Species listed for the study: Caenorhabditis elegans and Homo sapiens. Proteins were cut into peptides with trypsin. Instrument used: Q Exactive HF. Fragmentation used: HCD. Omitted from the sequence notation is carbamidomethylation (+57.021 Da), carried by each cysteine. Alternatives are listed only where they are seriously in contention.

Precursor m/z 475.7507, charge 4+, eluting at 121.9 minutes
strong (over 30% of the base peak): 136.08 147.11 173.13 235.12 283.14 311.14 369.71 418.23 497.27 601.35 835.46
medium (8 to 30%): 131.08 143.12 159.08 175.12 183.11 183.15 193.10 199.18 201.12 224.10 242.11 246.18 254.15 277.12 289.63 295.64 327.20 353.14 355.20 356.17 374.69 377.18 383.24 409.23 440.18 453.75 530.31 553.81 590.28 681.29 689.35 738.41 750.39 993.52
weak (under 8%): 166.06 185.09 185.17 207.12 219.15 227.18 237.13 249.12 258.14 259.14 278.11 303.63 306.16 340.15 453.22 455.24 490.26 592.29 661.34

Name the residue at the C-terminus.
Lysine [K].

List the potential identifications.
YFEPSGLLSAPHAFHVK
How sure: very strong, 99%

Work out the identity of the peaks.
y(1) +K = 147.11, y(2) +V = 246.18, y(3) +H = 383.24, y(4) +F = 530.31, y(5) +A = 601.35, y(6) +H = 738.41, y(6)++ = 369.71, y(7) +P = 835.46, y(7)++ = 418.23, y(8)++ +A = 453.75, y(9) +S = 993.52, y(9)++ = 497.27, y(10)++ +L = 553.81, b(2) +YF = 311.14, b(3) +E = 440.18, b(6) +PSG = 681.29, a(2) = 283.14, internal SA-CO = 131.08, internal SA = 159.08, internal LS-CO = 173.13, internal LS-H2O = 183.11, internal PS = 185.09, internal LL-CO = 199.18, internal LS = 201.12, internal PH-CO = 207.12, internal PSG-H2O = 224.10, internal LL = 227.18, internal PH = 235.12, internal HV = 237.13, internal PSG = 242.11, internal FE-CO = 249.12, internal SGL = 258.14, internal FE = 277.12, internal APH = 306.16, internal PSGL = 355.20, internal HAF = 356.17, internal PHAF = 453.22, internal AFHV = 455.24, internal PHAFH = 590.28, internal PHAFHV = 689.35, Y immonium = 136.08